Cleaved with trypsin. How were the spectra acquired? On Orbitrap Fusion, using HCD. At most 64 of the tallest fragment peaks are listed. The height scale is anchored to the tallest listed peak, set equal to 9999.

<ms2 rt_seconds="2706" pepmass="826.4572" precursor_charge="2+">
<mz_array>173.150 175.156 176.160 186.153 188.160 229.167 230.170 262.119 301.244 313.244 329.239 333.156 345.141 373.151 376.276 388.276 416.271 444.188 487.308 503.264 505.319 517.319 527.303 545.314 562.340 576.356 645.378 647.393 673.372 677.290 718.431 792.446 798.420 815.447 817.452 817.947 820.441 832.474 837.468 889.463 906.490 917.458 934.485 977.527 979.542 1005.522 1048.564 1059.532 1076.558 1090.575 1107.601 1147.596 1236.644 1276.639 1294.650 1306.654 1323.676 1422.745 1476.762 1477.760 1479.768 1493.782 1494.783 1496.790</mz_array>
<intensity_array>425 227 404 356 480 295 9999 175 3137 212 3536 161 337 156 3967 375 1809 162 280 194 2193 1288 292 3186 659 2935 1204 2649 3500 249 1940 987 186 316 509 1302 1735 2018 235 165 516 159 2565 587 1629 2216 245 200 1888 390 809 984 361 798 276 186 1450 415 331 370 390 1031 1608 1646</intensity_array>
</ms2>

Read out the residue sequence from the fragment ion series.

In neutral form, the 2+ precursor at m/z 826.4572 has a mass of 1650.900 Da.

We read the y series from the C-terminus, starting from water plus a proton (19.018):
y1 376.276: +357.258 = K(+229.16)
y2 505.319: +129.043 = E
y3 576.356: +71.037 = A
y4 647.393: +71.037 = A
y5 718.431: +71.038 = A
y6 832.474: +114.043 = N
y7 979.542: +147.068 = F
y8 1107.601: +128.059 = Q
y9 1236.644: +129.043 = E
y10 1323.676: +87.032 = S
Step from the final y ion to the whole peptide (MH+): 328.23 = V with the terminal +229.16

b ladder, starting at 1.007 for a proton, read from the N-terminus:
b1 329.239: +328.232 = V with the terminal +229.16
b2 416.271: +87.032 = S
b3 545.314: +129.043 = E
b4 673.372: +128.058 = Q
b5 820.441: +147.069 = F
b6 934.485: +114.044 = N
b7 1005.522: +71.037 = A
b8 1076.558: +71.036 = A
b9 1147.596: +71.038 = A
b10 1276.639: +129.043 = E
Between the last b ion and the whole peptide (MH+ - H2O): 357.26 = K(+229.16)

The peptide in the match is [+229.1629]-VSEQFNAAAEK[+229.1629], at 1650.898 Da by calculation.

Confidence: 99%
Fragment matches: cleaved tag = 230.170, FN internal = 262.119, a1 = 301.244, b1 = 329.239, FNA internal = 333.156, SEQ internal = 345.141, y1 = 376.276, a2 = 388.276, b2 = 416.271, y2-18 = 487.308, y2 = 505.319, a3 = 517.319, b3-18 = 527.303, b3 = 545.314, y3 = 576.356, a4 = 645.378, y4 = 647.393, b4 = 673.372, y5 = 718.431, a5 = 792.446, y6-17 = 815.447, precursor-18^2+ = 817.452, precursor-17^2+ = 817.947, b5 = 820.441, y6 = 832.474, a6 = 906.490, b6-17 = 917.458, b6 = 934.485, a7 = 977.527, y7 = 979.542, b7 = 1005.522, a8 = 1048.564, b8-17 = 1059.532, b8 = 1076.558, y8-17 = 1090.575, y8 = 1107.601, b9 = 1147.596, y9 = 1236.644, b10 = 1276.639, y10-17 = 1306.654, y10 = 1323.676